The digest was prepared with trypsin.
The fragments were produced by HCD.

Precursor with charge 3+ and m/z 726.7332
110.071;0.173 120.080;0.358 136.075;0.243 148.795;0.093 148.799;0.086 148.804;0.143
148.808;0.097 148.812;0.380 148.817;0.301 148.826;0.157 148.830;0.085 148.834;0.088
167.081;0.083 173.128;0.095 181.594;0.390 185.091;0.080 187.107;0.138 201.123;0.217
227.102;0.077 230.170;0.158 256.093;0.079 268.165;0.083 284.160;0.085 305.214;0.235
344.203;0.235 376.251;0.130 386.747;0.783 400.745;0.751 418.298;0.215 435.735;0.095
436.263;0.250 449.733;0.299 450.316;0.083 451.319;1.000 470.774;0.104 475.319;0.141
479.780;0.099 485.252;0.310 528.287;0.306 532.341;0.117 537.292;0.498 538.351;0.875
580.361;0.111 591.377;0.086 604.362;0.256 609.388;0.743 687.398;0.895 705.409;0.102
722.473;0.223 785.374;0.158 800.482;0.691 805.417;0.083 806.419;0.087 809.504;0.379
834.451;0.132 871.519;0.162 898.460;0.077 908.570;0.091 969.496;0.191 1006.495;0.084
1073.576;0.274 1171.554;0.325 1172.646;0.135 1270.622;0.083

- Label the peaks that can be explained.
  451.319 -> y1, 538.351 -> y2, 609.388 -> y3, 722.473 -> y4, 809.504 -> y5, 908.570 -> y6, 475.319 -> b2, 604.362 -> b3, 785.374 -> b4, 898.460 -> b5, 969.496 -> b6, 1171.554 -> b8, 1270.622 -> b9, 591.377 -> y3-H2O, 687.398 -> b4-H3PO4, 800.482 -> b5-H3PO4, 871.519 -> b6-H3PO4, 1073.576 -> b8-H3PO4, 1172.646 -> b9-H3PO4, 173.128 -> int(SL-CO), 187.107 -> int(VS), 201.123 -> int(SL), 305.214 -> cleaved tag

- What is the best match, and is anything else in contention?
  (tmtpro)-GLET(ph)IASDVVSLASK(tmtpro) [0.98]

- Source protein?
  Dihydrolipoyllysine-residue acetyltransferase component of pyruvate dehydrogenase complex, mitochondrial (Dlat, Q8BMF4), residues 528 to 542.